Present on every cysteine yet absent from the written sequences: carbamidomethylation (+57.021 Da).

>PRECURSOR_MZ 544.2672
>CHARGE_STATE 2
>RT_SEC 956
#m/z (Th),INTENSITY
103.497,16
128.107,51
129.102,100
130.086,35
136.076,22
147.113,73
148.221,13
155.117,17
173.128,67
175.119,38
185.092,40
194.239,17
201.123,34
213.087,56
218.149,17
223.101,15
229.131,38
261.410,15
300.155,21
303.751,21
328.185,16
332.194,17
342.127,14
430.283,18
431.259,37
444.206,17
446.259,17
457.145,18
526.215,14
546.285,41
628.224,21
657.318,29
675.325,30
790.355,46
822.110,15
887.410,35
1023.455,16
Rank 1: VTPDEN(deam)GNIK, secure, 98%
Mods: deamidation on N6
Formula: C45H74N12O19
Precursor mass error: +0.5 ppm
Explained intensity: 59%
Bond coverage: 6 of 9
From protein: Tripeptidyl-peptidase 2 (TppII, Q9V6K1)
Residues the ladder does not order: V1-T2, G7-I9
Fragment ions: 147.113 -> y1+, 431.259 -> y4+, 546.285 -> y5+, 675.325 -> y6+, 790.355 -> y7+, 887.410 -> y8+, 444.206 -> y8++, 201.123 -> b2+, 129.102 -> y1-H2O+, 130.086 -> y1-NH3+, 657.318 -> y6-H2O+, 173.128 -> a2+, 185.092 -> internal-PD-CO, 213.087 -> internal-PD, 342.127 -> internal-PDE

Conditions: Species: Drosophila melanogaster. Sample details: extract: affinity pull-down. The proteins had been digested by trypsin. Instrument used: Q Exactive. Fragmentation used: HCD.